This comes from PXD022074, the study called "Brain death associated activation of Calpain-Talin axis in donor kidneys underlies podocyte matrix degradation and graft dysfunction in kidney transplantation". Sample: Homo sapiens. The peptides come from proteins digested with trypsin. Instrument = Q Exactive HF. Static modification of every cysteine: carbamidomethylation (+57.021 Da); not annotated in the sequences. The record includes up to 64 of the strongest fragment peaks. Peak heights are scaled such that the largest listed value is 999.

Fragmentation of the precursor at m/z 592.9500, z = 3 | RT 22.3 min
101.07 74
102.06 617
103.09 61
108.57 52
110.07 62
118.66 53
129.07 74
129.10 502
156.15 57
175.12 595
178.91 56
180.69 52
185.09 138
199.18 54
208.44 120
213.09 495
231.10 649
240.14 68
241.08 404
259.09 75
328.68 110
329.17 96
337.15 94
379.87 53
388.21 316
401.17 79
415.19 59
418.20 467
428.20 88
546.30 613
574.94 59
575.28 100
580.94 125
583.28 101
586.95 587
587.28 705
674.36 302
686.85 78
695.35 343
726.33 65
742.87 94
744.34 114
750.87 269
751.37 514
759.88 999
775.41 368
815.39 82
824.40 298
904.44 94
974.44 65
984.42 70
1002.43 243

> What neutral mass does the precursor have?
1775.828 Da, the result of (m/z minus 1.00728) times 3.

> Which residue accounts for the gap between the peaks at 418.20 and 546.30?
A residue mass of 128.09, that of lysine (K), matches the observed gap of 128.10.

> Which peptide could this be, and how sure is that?
[Acetyl]-SEEERVTETQKNER
Confidence: 0.90
Runners-up: none

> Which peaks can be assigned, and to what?
imm(Q) 101.07
a1 102.06
y1 175.12
a2 231.10
b2-18 241.08
b2 259.09
y5-18^2+ 328.68
y5-17^2+ 329.17
b5^2+ 337.15
y6^2+ 388.21
y3-17 401.17
internal-EER 415.19
y3 418.20
b7-18^2+ 428.20
y4 546.30
precursor-18^3+ 586.95
precursor-17^3+ 587.28
y5 674.36
y11-17^2+ 686.85
y11^2+ 695.35
y12-18^2+ 750.87
y12-17^2+ 751.37
y12^2+ 759.88
y6 775.41
y13-18^2+ 815.39
y13^2+ 824.40
y7 904.44
a8 974.44
b8-18 984.42
b8 1002.43

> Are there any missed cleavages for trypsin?
missed=2; after R5 and K11.